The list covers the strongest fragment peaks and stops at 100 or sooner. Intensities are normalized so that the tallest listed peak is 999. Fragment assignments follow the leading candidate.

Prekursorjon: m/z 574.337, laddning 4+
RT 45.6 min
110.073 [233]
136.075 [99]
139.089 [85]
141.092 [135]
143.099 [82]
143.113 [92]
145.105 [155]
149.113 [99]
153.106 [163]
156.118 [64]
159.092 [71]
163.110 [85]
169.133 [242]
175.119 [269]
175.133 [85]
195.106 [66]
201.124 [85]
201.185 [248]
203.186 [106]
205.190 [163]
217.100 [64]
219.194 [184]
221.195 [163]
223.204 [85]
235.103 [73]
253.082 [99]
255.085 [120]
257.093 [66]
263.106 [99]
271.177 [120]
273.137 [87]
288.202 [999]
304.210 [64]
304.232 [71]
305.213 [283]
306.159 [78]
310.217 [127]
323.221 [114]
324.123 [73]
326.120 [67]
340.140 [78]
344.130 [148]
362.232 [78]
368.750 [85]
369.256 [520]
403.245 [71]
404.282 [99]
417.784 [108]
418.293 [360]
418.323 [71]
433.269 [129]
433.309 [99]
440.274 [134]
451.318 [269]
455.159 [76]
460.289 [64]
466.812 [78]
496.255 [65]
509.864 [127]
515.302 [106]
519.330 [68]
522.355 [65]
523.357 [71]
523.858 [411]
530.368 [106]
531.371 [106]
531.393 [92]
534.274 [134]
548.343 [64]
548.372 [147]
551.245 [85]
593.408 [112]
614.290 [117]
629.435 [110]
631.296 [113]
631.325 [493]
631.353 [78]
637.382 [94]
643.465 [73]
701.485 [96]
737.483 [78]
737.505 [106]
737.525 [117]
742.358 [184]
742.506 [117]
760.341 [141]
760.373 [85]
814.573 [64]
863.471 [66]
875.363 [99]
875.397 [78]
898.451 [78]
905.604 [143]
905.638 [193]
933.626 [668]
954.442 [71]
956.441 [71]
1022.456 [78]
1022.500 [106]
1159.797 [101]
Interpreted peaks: 175.119 y(1) | 288.202 y(2) | 534.274 y(4) | 631.325 y(5) | 760.373 y(6) | 875.397 y(7) | 1022.456 y(8) | 737.505 b(1) | 369.256 b(1)(2+) | 417.784 b(2)(2+) | 933.626 b(3) | 523.858 b(4)(2+) | 1159.797 b(5) | 271.177 y(2)-NH3 | 614.290 y(5)-NH3 | 742.358 y(6)-H2O | 701.485 b(7)-H2O(2+) | 905.638 a(3) | 305.213 tag ion
Likeliest peptide: [iTRAQ8plex]-K[iTRAQ8plex]PVIIIFDEPMDIR
Posterior probability: 99%
Theoretical neutral mass: 2293.3329 Da
Bonds covered: 12 of 13
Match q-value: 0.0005
Protein: Actin interacting protein 3-like C-terminal domain-containing protein (KIAA1217, A0ABI7XN02)
Species: Felis catus

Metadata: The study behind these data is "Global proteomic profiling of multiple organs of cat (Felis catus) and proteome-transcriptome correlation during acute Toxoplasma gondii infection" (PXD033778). Sample organism: Felis catus. Sample details: time: 7 days post-infection. enzyme=trypsin. Note that the instrument was TripleTOF 5600.